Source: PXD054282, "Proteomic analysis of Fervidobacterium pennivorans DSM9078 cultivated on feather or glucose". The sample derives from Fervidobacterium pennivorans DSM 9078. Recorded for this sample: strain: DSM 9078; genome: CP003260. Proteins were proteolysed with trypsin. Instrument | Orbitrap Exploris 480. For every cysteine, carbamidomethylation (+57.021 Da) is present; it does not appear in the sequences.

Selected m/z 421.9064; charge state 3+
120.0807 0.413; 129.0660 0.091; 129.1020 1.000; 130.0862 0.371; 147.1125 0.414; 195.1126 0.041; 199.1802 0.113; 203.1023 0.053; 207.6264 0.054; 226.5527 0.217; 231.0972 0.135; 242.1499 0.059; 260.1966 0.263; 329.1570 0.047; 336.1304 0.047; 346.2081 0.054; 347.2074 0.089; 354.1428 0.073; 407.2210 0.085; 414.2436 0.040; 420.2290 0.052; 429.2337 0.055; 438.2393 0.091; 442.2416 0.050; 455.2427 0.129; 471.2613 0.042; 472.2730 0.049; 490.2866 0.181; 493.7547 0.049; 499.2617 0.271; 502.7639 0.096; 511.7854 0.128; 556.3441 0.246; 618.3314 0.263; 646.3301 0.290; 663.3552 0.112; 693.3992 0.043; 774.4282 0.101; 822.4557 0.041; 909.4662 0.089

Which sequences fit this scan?
1. GAILSEHPLAQK (prob. 99%)

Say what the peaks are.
{"129.1020": "y1-H2O", "147.1125": "y1", "130.0862": "y1-NH3", "556.3441": "y5", "455.2427": "y8(2+)", "511.7854": "y9(2+)", "129.0660": "b2", "347.2074": "y6(2+)", "354.1428": "int SEH", "242.1499": "b3", "346.2081": "y3", "336.1304": "int SEH-H2O", "693.3992": "y6"}
Probably mixed in: DRGLGFKTELK (3+, m/z 421.91): y2 260.1966, b3 329.1570, b4 442.2416, y4 490.2866, b5 499.2617, b6 646.3301, b7 774.4282